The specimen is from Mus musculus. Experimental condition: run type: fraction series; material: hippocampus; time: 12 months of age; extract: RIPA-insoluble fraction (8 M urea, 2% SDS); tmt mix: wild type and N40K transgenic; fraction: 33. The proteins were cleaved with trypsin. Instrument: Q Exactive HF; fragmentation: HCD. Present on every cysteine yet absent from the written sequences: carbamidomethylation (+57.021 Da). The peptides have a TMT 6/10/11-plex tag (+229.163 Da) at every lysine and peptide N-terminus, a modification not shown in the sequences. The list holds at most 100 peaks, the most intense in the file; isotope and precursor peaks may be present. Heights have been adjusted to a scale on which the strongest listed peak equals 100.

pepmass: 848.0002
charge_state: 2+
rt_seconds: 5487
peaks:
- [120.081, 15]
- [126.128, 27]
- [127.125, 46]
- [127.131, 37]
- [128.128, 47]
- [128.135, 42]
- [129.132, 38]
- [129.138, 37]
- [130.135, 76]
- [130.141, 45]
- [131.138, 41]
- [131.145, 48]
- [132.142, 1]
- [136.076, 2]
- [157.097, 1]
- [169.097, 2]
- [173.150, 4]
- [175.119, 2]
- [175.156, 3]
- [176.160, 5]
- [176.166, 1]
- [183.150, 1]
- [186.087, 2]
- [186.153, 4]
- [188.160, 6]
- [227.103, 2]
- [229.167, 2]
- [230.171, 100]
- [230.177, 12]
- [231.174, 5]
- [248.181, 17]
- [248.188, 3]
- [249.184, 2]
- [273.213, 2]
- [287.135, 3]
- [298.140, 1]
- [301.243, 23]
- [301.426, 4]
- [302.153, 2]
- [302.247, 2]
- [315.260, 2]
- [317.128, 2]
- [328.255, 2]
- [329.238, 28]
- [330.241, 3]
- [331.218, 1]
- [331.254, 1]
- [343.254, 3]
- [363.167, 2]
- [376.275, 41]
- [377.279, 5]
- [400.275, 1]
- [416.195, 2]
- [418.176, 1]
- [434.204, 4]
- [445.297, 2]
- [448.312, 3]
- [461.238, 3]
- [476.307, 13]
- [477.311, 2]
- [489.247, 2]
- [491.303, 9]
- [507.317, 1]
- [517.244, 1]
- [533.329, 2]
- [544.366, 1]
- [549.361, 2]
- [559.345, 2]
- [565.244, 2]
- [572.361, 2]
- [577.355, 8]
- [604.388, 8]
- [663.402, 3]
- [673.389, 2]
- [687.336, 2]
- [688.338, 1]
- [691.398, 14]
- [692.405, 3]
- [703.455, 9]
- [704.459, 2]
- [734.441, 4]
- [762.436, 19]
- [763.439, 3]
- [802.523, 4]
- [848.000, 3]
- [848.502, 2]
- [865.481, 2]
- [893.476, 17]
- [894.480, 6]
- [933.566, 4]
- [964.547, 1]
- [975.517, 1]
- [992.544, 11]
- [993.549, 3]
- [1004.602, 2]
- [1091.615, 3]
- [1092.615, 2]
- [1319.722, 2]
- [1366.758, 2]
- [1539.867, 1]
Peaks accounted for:
y1 376.275
y2 491.303
y3 604.388
y4 703.455
y5 802.523
y6 933.566
y7 1004.602
y10 1366.758
b1 329.238
b2 476.307
b3 577.355
b4 691.398
b5 762.436
b6 893.476
b7 992.544
b8 1091.615
b10 1319.722
b3-H2O 559.345
b4-H2O 673.389
b7-NH3 975.517
a1 301.243
a2 448.312
a3 549.361
a4 663.402
a5 734.441
a6 865.481
a7 964.547
p²⁺ 848.000
int(NA) 186.087
int(TNA) 287.135
int(AMV) 302.153
int(NAM) 317.128
int(FTN) 363.167
int(NAMV) 416.195
int(TNAM) 418.176
int(FTNA) 434.204
imm F 120.081
cleaved tag 230.171
tag reporter 126.128
tag reporter 127.125
tag reporter 127.131
tag reporter 128.128
tag reporter 128.135
tag reporter 129.132
tag reporter 129.138
tag reporter 130.135
tag reporter 130.141
tag reporter 131.138
tag reporter 131.145
tag reporter+i 132.142
cleaved tag+i 231.174
a1+i 302.247
b1+i 330.241
y1+i 377.279
b2+i 477.311
b4+i 692.405
y4+i 704.459
b5+i 763.439
p²⁺+i 848.502
b6+i 894.480
b7+i 993.549
b8+i 1092.615
Shortlist:
1) VFTNAMVVLDK | high
Mods: only the fixed ones
Chemical formula: C72[13C]8H133N15[15N]2O20S
Calculated monoisotopic mass: 1693.9843 Da
Explained intensity: 89%
Bonds covered: 10 of 10
Species: Mus musculus
Neutral mass: 1693.986 Da
Order not fixed by the main ion series: none